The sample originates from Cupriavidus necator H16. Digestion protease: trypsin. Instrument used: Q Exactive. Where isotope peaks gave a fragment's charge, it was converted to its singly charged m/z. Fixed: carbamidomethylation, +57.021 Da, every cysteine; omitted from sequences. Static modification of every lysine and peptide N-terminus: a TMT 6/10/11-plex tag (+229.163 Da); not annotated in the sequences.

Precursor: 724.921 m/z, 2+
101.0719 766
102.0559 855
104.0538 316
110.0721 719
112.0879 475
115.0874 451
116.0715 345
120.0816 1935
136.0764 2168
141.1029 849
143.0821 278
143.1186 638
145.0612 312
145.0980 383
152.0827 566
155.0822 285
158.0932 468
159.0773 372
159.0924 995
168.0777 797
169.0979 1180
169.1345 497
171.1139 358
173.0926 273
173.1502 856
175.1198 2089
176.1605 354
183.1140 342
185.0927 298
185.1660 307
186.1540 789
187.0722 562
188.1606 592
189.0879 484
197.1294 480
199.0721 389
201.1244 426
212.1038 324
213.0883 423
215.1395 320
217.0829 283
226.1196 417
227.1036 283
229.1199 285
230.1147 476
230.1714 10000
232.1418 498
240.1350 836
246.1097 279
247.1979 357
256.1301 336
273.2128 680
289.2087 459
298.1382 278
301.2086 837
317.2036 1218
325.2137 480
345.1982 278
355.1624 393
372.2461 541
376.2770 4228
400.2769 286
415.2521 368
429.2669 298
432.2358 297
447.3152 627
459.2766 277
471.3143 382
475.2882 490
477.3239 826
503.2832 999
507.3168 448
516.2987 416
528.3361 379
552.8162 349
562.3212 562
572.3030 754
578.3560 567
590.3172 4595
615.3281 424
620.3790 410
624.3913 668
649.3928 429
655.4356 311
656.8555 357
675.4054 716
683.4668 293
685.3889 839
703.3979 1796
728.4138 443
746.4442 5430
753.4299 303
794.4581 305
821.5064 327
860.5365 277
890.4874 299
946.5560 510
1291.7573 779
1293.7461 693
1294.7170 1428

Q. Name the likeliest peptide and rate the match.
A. SWSIPAAMK (prob. 99%)

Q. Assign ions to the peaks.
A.
- M immonium, 104.0538
- W immonium, 159.0924
- cleaved tag, 230.1714
- int PAA, 240.1350
- a1, 289.2087
- b1, 317.2036
- y1, 376.2770
- a2, 475.2882
- b2, 503.2832
- y2, 507.3168
- a3, 562.3212
- b3-H2O, 572.3030
- y3, 578.3560
- b3, 590.3172
- y4, 649.3928
- a4, 675.4054
- b4-H2O, 685.3889
- b4, 703.3979
- y5, 746.4442
- y7, 946.5560